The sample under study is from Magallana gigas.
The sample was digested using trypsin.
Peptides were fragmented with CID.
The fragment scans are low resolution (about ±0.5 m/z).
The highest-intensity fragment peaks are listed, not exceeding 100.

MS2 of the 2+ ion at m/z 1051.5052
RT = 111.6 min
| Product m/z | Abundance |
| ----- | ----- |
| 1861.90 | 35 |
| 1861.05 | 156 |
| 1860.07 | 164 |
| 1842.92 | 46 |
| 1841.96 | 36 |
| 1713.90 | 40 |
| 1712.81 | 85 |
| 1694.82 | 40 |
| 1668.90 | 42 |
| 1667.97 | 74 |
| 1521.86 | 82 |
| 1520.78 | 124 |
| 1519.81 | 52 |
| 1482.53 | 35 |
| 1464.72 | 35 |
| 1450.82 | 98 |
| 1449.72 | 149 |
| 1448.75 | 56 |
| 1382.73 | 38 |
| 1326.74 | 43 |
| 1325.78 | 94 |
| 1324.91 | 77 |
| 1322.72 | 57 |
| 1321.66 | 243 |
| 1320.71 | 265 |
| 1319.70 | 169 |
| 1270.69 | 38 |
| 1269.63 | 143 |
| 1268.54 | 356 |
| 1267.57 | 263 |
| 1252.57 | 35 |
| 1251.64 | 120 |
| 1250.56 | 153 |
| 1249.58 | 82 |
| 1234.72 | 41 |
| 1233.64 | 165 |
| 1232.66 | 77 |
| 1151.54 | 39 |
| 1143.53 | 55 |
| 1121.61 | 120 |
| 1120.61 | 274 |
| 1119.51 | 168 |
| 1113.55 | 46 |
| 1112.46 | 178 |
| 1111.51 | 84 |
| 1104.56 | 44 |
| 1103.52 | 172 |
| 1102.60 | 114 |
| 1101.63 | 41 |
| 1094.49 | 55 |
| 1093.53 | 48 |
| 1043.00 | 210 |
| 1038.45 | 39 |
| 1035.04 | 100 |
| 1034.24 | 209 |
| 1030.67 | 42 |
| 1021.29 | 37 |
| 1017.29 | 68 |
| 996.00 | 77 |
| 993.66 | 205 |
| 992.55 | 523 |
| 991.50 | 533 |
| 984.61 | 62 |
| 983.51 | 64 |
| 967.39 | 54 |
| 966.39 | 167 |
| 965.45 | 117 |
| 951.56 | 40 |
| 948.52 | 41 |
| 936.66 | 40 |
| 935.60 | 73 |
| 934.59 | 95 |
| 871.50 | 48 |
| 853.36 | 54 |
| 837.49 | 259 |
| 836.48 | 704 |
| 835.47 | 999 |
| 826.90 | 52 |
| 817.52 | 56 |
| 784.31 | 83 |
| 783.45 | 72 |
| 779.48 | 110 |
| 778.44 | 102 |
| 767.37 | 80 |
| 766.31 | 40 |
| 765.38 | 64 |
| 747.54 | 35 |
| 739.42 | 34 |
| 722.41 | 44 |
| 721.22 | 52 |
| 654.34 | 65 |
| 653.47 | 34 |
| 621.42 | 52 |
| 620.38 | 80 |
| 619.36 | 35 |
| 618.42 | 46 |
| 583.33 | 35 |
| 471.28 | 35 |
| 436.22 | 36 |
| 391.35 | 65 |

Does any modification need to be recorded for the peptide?
Yes. On the peptide: carbamidomethylation on C1.

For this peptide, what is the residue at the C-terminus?
Lysine (K)

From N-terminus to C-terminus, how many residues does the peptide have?
It has 20 residues.

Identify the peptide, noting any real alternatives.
{"C(cam)GAFFAESIQGVGGTTQFPK": "almost certain"}

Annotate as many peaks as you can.
391.35 y3 +FPK | 620.38 y5 +TQ | 778.44 y7 +GT | 835.47 y8 +G | 934.59 y9 +V | 991.50 y10 +G | 1119.51 y11 +Q | 1232.66 y12 +I | 1319.70 y13 +S | 1448.75 y14 +E | 1519.81 y15 +A | 436.22 b4 | 583.33 b5 +F | 654.34 b6 +A | 783.45 b7 +E | 983.51 b9 +SI | 1111.51 b10 +Q | 1267.57 b12 +GV | 1482.53 b15 +GGT | 1101.63 y11-H2O | 1102.60 y11-NH3 | 765.38 b7-H2O | 965.45 b9-H2O | 966.39 b9-NH3 | 1093.53 b10-H2O | 1094.49 b10-NH3 | 1151.54 b11-NH3 | 1249.58 b12-H2O | 1250.56 b12-NH3 | 1464.72 b15-H2O | 1694.82 b17-NH3 | 967.39 b9-NH3+i | 1251.64 b12-NH3+i

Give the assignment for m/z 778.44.
The signal at m/z 778.44 is annotated y7: the last 7 residues (GTTQFPK), charge 1+.

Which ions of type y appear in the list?
y3, y5, y7, y8, y9, y10, y11, y12, y13, y14 and y15.

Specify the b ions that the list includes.
b4, b5, b6, b7, b9, b10, b12 and b15.

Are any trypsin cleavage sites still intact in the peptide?
Count: 0.